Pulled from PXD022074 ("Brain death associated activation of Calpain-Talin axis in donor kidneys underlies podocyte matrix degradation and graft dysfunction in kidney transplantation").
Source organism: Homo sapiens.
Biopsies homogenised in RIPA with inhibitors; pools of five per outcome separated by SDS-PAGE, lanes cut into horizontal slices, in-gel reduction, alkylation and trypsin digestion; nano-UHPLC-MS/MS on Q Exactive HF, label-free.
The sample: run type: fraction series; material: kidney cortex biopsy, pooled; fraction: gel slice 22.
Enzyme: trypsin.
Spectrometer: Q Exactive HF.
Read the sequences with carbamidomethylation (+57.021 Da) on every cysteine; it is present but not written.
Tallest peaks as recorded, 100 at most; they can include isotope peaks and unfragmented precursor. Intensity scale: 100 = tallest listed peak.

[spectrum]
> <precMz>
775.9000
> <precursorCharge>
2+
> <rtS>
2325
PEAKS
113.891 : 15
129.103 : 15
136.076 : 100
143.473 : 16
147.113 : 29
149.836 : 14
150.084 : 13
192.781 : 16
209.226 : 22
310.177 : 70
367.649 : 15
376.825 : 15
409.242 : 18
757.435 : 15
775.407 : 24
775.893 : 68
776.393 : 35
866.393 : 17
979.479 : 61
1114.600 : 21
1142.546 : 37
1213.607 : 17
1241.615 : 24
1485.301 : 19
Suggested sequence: SRK[Formyl]ESYSIYVYK
How sure: 30%
Also possible: [Formyl]-SRKESYSIYVYK 5%; anything else 65%
The peaks do not settle the modification site.
Precursor neutral mass: 1549.785 Da
Assignments, assuming the first: 129.103 y1-H2O, 136.076 Imm-Y, 147.113 y1, 310.177 y2, 409.242 y3, 775.893 precursor 2+, 776.393 precursor 2+ isotope, 866.393 b7, 979.479 b8, 1142.546 b9, 1241.615 b10